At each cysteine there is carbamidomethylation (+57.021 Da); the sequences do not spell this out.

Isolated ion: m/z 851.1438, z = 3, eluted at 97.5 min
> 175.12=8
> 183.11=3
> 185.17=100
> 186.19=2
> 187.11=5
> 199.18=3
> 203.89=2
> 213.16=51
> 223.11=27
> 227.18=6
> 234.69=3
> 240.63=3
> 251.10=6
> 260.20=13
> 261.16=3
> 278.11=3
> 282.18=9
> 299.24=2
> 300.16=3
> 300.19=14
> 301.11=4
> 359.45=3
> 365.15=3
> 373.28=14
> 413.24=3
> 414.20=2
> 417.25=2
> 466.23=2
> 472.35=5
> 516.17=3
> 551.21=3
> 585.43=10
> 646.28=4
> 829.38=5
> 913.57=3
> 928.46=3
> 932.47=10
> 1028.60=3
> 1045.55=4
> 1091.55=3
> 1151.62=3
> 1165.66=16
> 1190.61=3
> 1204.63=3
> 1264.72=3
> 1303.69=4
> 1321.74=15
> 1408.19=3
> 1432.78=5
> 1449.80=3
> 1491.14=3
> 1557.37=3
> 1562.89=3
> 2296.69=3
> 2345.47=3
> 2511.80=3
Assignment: IVSYNGELLLQGVHDNVDIVLLK
Confidence: firm, 99%
Modifications: none
Monoisotopic mass: 2550.4057 Da
Explained intensity: 77%
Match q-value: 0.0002
Marked peaks: 185.17 -> a2 | 187.11 -> internal VS | 199.18 -> internal LL-CO | 213.16 -> b2 | 223.11 -> internal SY-CO | 227.18 -> internal LL | 251.10 -> internal SY | 260.20 -> y2 | 278.11 -> internal YN | 282.18 -> b3-H2O | 300.16 -> internal GEL | 300.19 -> b3 | 301.11 -> internal NGE | 365.15 -> internal SYN | 373.28 -> y3 | 413.24 -> internal GELL | 414.20 -> internal NGEL | 472.35 -> y4 | 585.43 -> y5 | 913.57 -> y8 | 1028.60 -> y9 | 1165.66 -> y10 | 1264.72 -> y11 | 1321.74 -> y12 | 1432.78 -> y13-NH3 | 1449.80 -> y13 | 1562.89 -> y14

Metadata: Peptides were produced with trypsin as the protease. Instrument for these spectra: Q Exactive.